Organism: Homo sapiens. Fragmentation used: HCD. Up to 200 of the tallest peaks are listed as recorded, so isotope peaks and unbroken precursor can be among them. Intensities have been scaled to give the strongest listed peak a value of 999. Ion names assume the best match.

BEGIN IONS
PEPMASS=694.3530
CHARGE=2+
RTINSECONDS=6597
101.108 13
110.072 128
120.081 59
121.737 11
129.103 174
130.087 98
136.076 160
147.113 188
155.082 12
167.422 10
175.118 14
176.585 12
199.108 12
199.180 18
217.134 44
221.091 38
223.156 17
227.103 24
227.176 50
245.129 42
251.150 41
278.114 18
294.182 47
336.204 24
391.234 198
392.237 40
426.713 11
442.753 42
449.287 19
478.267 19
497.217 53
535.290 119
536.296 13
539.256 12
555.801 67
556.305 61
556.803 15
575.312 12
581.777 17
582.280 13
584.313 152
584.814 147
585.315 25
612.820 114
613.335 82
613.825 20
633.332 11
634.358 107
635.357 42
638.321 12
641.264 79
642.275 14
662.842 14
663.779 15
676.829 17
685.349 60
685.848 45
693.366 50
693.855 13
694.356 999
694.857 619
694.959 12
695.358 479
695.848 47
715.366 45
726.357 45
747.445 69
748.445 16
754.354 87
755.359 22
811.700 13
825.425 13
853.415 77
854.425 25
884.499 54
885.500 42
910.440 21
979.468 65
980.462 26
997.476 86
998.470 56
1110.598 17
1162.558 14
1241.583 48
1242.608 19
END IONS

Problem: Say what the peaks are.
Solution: [(694.356, "p^2+"), (694.857, "p^2+ iso1"), (695.358, "p^2+ iso2"), (391.234, "y3"), (147.113, "y1"), (129.103, "y1-H2O"), (136.076, "immonium Y"), (584.313, "y11^2+"), (584.814, "y11^2+ iso1"), (110.072, "immonium H"), (535.290, "y5"), (612.820, "y12^2+"), (634.358, "y6"), (130.087, "y1-NH3"), (754.354, "b7"), (997.476, "b10"), (641.264, "b6"), (853.415, "b8"), (747.445, "y7"), (555.801, "y10^2+"), (979.468, "b10-H2O"), (556.305, "y10^2+ iso1"), (685.349, "p-H2O^2+"), (120.081, "immonium F"), (884.499, "y8"), (1241.583, "b12"), (294.182, "y2"), (726.357, "a7"), (685.848, "p-H2O^2+ iso1"), (217.134, "int PF-CO"), (885.500, "y8 iso1"), (245.129, "int PF"), (635.357, "y6 iso1"), (442.753, "y8^2+"), (251.150, "int HI"), (392.237, "y3 iso1"), (221.091, "b2"), (854.425, "b8 iso1"), (585.315, "y11^2+ iso2"), (227.103, "int PQ(deam)"), (755.359, "b7 iso1"), (910.440, "b9"), (478.267, "y4"), (278.114, "b3"), (1110.598, "y10"), (223.156, "int HI-CO"), (748.445, "y7 iso1"), (556.803, "y10^2+ iso2"), (536.296, "y5 iso1"), (825.425, "a8"), (101.108, "immonium K"), (539.256, "b11-NH3^2+"), (575.312, "y11-H2O^2+"), (155.082, "int GP"), (199.108, "int PQ(deam)-CO"), (633.332, "int PQ(deam)HIVG")]

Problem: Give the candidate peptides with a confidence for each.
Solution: YGGPQ(deam)HIVGSPFK 0.99

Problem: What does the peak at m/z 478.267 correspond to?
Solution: For m/z 478.267, the assignment is y4: the last 4 residues (SPFK), charge 1+.

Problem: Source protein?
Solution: Filamin-C (FLNC, Q14315), residues 2577 to 2589.